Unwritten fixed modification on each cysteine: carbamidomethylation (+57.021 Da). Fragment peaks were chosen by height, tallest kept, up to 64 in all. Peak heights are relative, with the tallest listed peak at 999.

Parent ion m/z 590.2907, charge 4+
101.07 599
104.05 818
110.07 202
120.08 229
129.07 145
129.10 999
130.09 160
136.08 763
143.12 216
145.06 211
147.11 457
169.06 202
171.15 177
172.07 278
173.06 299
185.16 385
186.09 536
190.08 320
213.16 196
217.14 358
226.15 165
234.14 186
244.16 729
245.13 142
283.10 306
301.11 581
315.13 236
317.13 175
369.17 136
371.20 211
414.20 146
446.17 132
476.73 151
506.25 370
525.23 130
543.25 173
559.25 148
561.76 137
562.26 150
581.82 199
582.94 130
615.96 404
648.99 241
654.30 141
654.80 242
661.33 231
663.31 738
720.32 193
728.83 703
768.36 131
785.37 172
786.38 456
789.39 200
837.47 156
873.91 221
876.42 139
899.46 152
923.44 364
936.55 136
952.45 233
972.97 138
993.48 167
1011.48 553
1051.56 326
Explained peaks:
101.07 imm Q
110.07 imm H
129.10 y1-H2O
130.09 y1-NH3
136.08 imm Y
145.06 a2
147.11 y1
173.06 b2
226.15 y2-H2O
244.16 y2
283.10 b3-H2O
301.11 b3
414.20 b4
476.73 y7++
582.94 y14+++
615.96 y15+++
648.99 y16+++
661.33 y5
785.37 b14++
789.39 y6
873.91 y14++
923.44 y15++
952.45 y7
972.97 y16++
993.48 b17++
Rank 1: N[Deamidated]GQLVVDNHEISVYQCKEPK [strong]; else NGQ[Deamidated]LVVDNHEISVYQCKEPK [very weak]
The fragments leave the site open.
Modifications: deamidation on N1 | Precursor error: +0.6 ppm | Explained intensity: 44% | Backbone bonds with an ion: 11 of 19 | Protein match: Glyceraldehyde-3-phosphate dehydrogenase, testis-specific (GAPDHS, O14556) | Species: Homo sapiens | Order not shown by the fragments: N1-G2, D7-V13, C16-K17

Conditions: Biological source: Homo sapiens. Recorded for this sample: material: ejaculated spermatozoa. Proteolysis was carried out with trypsin. Which fragmentation method? HCD.